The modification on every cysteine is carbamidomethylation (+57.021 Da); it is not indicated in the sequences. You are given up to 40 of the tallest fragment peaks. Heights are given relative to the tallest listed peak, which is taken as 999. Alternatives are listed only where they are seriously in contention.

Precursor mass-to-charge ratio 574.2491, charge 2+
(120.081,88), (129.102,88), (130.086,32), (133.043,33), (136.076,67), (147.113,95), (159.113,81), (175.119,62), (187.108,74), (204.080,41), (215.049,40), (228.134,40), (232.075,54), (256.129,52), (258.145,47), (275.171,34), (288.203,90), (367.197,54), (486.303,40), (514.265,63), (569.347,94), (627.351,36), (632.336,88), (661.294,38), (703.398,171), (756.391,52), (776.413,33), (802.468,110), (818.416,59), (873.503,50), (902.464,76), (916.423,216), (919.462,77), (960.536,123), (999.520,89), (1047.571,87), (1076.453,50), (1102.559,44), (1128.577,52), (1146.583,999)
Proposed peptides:
1. ACCELFGYK | 99%
Chemical formula: C50H74N12O15S2 | Theoretical neutral mass: 1146.4838 Da | Share of listed intensity explained: 26% | Bonds covered: 7 of 8 | Neutral mass: 1146.484 Da
Assigned peaks: 120.081 (immonium F), 129.102 (y1-H2O), 130.086 (y1-NH3), 133.043 (immonium C(cam)), 136.076 (immonium Y), 147.113 (y1), 204.080 (a2), 232.075 (b2), 367.197 (y3), 514.265 (y4), 627.351 (y5), 756.391 (y6), 916.423 (y7), 1076.453 (y8)

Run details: Organism of origin: Nicotiana benthamiana. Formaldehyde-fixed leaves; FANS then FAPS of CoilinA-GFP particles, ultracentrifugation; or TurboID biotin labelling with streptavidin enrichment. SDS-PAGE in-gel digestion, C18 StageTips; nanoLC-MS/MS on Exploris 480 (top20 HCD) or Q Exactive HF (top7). Recorded for this sample: material: leaf nuclear fractions and isolated Cajal bodies; extract: fluorescence-activated sorted nuclei and particles, crosslink reversed; method: label-free, Orbitrap Exploris 480, top20 HCD; pooled peak list. Enzymatic digestion was performed using trypsin. Note that fragments of known charge are reported as if singly charged.